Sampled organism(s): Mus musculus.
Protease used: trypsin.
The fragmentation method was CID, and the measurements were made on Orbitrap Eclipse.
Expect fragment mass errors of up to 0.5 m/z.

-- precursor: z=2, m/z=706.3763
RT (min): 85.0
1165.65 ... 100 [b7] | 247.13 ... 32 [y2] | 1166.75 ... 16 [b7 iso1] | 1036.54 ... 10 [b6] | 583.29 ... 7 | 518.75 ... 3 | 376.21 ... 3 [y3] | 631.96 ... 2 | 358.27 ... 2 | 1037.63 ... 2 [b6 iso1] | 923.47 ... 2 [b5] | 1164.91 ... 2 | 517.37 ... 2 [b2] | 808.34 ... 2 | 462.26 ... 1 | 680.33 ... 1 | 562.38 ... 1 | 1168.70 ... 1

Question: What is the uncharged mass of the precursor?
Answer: 1410.738 Da. Working: subtract the proton mass 1.00728 from the m/z, then multiply by 2.

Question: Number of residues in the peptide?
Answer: Residues: 9.

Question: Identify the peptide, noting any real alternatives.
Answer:
1) [TMTpro]-IVYQDIEPM (secure, 99%)